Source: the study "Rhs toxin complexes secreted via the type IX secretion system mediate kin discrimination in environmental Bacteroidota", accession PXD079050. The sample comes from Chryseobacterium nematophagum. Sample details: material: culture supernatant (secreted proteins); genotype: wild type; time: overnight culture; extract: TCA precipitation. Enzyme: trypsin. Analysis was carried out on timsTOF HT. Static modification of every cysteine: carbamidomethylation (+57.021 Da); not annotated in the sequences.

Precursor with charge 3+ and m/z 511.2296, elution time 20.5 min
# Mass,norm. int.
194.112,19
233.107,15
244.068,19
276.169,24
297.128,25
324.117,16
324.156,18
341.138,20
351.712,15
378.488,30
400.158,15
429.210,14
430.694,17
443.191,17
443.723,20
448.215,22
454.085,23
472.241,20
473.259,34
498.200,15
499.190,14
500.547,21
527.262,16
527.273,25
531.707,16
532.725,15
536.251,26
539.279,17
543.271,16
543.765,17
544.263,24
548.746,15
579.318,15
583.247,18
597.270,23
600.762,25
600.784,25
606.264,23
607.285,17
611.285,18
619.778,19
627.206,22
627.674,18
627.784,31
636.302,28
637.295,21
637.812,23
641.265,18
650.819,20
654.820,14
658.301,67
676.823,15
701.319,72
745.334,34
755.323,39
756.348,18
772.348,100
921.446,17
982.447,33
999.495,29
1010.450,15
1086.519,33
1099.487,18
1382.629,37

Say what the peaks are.
- y2, 276.169
- internal NSNL, 429.210
- y4, 527.273
- y9^2+, 543.765
- y10^2+, 600.784
- y11-NH3^2+, 627.784
- y11^2+, 636.302
- y5, 658.301
- y6-NH3, 755.323
- y6, 772.348
- y8-NH3, 982.447
- y8, 999.495
- y9, 1086.519
- y12-H2O, 1382.629

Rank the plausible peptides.
1) MEANSNLNMNHTR 0.99